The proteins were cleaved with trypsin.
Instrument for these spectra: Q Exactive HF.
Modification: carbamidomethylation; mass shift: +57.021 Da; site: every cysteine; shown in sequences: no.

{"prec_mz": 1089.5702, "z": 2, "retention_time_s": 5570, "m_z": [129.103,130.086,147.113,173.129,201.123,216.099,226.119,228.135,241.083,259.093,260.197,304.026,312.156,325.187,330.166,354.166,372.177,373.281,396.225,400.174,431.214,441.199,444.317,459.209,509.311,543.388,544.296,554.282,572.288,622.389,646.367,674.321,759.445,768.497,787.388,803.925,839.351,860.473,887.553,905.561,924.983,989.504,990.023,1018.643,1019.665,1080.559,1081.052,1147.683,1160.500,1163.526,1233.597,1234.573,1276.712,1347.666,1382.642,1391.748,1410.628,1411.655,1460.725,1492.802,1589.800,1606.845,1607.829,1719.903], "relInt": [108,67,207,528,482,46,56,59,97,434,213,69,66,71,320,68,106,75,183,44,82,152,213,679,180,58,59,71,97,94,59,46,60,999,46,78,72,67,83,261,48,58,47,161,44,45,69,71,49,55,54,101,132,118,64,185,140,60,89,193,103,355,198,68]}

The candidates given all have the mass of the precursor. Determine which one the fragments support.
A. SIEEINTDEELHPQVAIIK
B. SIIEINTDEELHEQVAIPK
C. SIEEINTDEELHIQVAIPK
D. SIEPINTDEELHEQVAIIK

SIEEINTDEELHPQVAIIK, option A. How many b and y ions match? 25 for A, 3 for B, 21 for C and 9 for D.

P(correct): 99%
Fragment matches: y1 147.113; y2 260.197; y3 373.281; y4 444.317; y5 543.388; y7 768.497; y8 905.561; y9 1018.643; y10 1147.683; y11 1276.712; y12 1391.748; y13 1492.802; y14 1606.845; y14++ 803.925; y15 1719.903; y15++ 860.473; y16++ 924.983; y17++ 989.504; b2 201.123; b3 330.166; b4 459.209; b5 572.288; b7 787.388; b10 1160.500; b12 1410.628; y1-H2O 129.103; y1-NH3 130.086; y14-NH3 1589.800; b3-H2O 312.156; b4-H2O 441.199; b5-H2O 554.282; a2 173.129; a4 431.214; a5 544.296; a12 1382.642; precursor-H2O++ 1080.559; precursor-NH3++ 1081.052; int NT 216.099; int PQ 226.119; int IN 228.135; int EE-H2O 241.083; int EE 259.093; int PQV 325.187; int IEE-H2O 354.166; int IEE 372.177; int PQVA 396.225; int PQVAI 509.311; int PQVAII 622.389